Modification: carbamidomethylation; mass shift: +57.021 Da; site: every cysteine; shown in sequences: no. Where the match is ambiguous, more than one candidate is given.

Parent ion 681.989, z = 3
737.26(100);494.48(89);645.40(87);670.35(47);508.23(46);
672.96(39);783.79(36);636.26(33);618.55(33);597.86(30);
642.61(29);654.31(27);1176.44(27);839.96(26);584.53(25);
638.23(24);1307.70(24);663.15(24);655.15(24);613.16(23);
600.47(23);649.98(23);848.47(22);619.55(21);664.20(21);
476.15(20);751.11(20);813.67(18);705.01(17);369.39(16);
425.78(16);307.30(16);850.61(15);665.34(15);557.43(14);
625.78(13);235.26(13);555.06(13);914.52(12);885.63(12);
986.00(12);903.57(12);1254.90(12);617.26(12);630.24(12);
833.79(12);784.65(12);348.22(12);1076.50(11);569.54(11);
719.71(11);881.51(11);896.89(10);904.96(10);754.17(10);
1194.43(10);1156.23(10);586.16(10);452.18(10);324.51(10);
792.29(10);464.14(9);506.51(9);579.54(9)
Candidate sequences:
1) M[Oxidation]SLIMSWVETITQEM[Oxidation]GR (0.95)
2) MSLIM[Oxidation]SWVETITQEM[Oxidation]GR (0.05)
Intensity explained: 34%
Measured neutral mass: 2042.945 Da
Interpreted peaks for the first candidate:
737.26(100) = y6;494.48(89) = n/a;645.40(87) = b11-H2O²⁺;670.35(47) = n/a;508.23(46) = y4;
672.96(39) = n/a;783.79(36) = n/a;636.26(33) = y5;618.55(33) = n/a;597.86(30) = b10²⁺;
642.61(29) = n/a;654.31(27) = b11²⁺;1176.44(27) = n/a;839.96(26) = n/a;584.53(25) = n/a;
638.23(24) = n/a;1307.70(24) = b11;663.15(24) = n/a;655.15(24) = n/a;613.16(23) = n/a;
600.47(23) = n/a;649.98(23) = n/a;848.47(22) = n/a;619.55(21) = n/a;664.20(21) = n/a;
476.15(20) = y8²⁺;751.11(20) = n/a;813.67(18) = n/a;705.01(17) = b12²⁺;369.39(16) = y6²⁺;
425.78(16) = y7²⁺;307.30(16) = n/a;850.61(15) = n/a;665.34(15) = n/a;557.43(14) = n/a;
625.78(13) = n/a;235.26(13) = b2;555.06(13) = n/a;914.52(12) = n/a;885.63(12) = n/a;
986.00(12) = n/a;903.57(12) = n/a;1254.90(12) = n/a;617.26(12) = n/a;630.24(12) = n/a;
833.79(12) = b14²⁺;784.65(12) = n/a;348.22(12) = b3;1076.50(11) = n/a;569.54(11) = n/a;
719.71(11) = n/a;881.51(11) = n/a;896.89(10) = n/a;904.96(10) = n/a;754.17(10) = n/a;
1194.43(10) = b10;1156.23(10) = n/a;586.16(10) = n/a;452.18(10) = n/a;324.51(10) = n/a;
792.29(10) = y13²⁺;464.14(9) = n/a;506.51(9) = n/a;579.54(9) = n/a

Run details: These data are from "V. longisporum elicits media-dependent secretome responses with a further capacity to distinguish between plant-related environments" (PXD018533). Species sampled: Verticillium longisporum. Sample conditions: strain: Vl43; material: culture supernatant (exoproteome); medium: simulated xylem medium; time: 4 days in test medium after 4 days pre-culture. Protein digestion was performed with trypsin. The peptide ions were fragmented by CID; the mass spectrometer was LTQ Orbitrap Velos. Fragment masses are of low resolution, good to about 0.5 m/z.